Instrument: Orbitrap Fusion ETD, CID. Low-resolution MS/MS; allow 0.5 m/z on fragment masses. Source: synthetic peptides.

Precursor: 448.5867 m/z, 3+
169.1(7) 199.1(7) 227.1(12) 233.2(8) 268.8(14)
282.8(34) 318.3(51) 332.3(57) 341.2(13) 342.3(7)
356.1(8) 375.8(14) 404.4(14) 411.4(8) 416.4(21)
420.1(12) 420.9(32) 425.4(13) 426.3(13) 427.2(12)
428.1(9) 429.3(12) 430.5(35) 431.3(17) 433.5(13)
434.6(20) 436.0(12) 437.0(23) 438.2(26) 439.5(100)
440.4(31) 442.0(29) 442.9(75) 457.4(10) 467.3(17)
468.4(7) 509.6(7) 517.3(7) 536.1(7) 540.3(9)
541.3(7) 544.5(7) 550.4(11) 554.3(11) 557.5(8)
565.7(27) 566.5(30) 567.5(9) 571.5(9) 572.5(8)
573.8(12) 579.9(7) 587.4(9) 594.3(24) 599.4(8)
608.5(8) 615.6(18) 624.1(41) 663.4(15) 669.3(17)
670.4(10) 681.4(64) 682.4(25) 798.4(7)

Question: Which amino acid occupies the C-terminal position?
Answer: It is lysine (K).

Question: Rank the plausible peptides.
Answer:
1. PNRVPVSGVYAGK, 99%

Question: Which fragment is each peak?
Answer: 282.8 (b5++) | 332.3 (b6++) | 341.2 (y7++) | 375.8 (b7++) | 404.4 (b8++) | 438.2 (y4) | 439.5 (y9++) | 442.9 (parent-H2O+++) | 467.3 (b4) | 594.3 (y6) | 599.4 (b12++) | 624.1 (y12++) | 663.4 (b6) | 681.4 (y7) | 682.4 (y7 13C)

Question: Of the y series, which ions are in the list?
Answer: y4, y6, y7, y9 and y12.

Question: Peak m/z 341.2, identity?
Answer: At m/z 341.2 the ion is y7++, which denotes the last 7 residues (SGVYAGK), charge 2+.

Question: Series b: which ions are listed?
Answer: b4, b5, b6, b7, b8 and b12.

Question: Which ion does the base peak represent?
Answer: The peak at m/z 439.5 comes from y9++, that is, the last 9 residues (PVSGVYAGK), charge 2+.